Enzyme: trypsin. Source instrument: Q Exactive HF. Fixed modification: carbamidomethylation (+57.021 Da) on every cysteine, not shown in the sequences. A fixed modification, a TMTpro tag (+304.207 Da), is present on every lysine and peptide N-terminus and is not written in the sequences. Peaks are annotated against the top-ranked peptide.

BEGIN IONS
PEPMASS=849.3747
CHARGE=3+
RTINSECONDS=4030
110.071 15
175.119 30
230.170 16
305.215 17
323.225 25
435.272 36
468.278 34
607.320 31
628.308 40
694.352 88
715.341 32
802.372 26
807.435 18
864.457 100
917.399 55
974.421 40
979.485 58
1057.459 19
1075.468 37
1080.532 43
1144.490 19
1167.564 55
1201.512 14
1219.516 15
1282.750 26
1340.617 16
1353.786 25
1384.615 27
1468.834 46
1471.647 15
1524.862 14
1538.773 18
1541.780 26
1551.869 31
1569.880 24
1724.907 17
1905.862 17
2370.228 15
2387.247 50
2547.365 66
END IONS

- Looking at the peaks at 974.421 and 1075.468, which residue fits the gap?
  The gap is 101.047, which matches threonine (T), residue mass 101.048.

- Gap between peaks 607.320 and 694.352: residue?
  Observed 87.032, residue mass 87.032, matched to serine (S).

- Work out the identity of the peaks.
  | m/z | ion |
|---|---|
| 175.119 | y1 +R |
| 435.272 | y3 +FL |
| 607.320 | y5 +GD |
| 694.352 | y6 +S |
| 807.435 | y7 +L |
| 864.457 | y8 +G |
| 979.485 | y9 +D |
| 1080.532 | y10 +T |
| 1167.564 | y11 +S |
| 1384.615 | y13 +GC |
| 1471.647 | y14 +S |
| 468.278 | b1 +Y |
| 628.308 | b2 +C |
| 715.341 | b3 +S |
| 802.372 | b4 +S |
| 917.399 | b5 +D |
| 974.421 | b6 +G |
| 1075.468 | b7 +T |
| 1219.516 | b9 +SG |
| 1057.459 | b7-H2O |
| 1144.490 | b8-H2O |
| 1201.512 | b9-H2O |
| 305.215 | whole tag |

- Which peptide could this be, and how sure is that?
  YCSSDGTSGCSTDGLSGDFLR
Probability correct: 0.99

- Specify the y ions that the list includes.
  y1, y3, y5, y6, y7, y8, y9, y10, y11, y13 and y14.